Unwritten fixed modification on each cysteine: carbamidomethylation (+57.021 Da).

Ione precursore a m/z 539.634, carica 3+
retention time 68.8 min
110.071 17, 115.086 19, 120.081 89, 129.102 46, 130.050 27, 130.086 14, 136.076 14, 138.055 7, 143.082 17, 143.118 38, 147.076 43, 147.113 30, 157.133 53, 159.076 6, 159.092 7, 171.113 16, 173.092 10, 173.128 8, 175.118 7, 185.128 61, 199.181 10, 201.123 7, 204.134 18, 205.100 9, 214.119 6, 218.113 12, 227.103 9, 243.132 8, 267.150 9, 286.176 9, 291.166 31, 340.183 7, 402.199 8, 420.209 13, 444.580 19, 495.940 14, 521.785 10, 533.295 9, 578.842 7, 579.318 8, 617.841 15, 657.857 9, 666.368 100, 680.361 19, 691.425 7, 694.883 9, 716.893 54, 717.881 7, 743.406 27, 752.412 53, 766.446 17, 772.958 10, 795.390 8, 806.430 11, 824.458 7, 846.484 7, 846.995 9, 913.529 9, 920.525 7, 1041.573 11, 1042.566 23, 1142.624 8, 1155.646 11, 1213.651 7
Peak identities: 120.08 F immonium, 129.10 y1-18, 130.09 y1-17, 147.11 y1, 157.13 a2, 173.09 int AT, 185.13 b2, 204.13 y2, 243.13 int LE, 267.15 y5(2+), 286.18 b3, 291.17 y3, 402.20 y4-18, 420.21 y4, 444.58 y12(3+), 533.30 y5, 617.84 y11(2+), 657.86 y12-17(2+), 666.37 y12(2+), 680.36 y6, 691.43 b7-18, 716.89 y13(2+), 743.41 y14-18(2+), 752.41 y14(2+), 795.39 y7, 920.53 b9-17
What it could be:
1. IATPGRLIDFLESGK: fairly high
Mods: none | Calculated mass: 1615.8934 Da | Intensity explained: 61% | Neutral mass: 1615.880 Da | Specificity: one end was not made by the enzyme | Residues whose order the peaks leave open: G5-I8

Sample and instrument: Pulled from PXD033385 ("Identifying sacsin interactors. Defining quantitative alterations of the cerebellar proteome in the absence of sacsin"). Species in the dataset: Homo sapiens and Mus musculus. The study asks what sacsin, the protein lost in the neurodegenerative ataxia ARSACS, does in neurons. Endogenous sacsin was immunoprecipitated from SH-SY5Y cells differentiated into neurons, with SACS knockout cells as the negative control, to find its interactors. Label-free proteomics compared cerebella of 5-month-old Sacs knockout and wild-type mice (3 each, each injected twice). Sample conditions: strain: C57BL/6; material: cerebellum; genotype: Sacs knockout; extract: whole tissue lysate (8 M urea); method: Orbitrap Exploris 480. Proteins were digested with trypsin. Tandem mass spectra were obtained by HCD.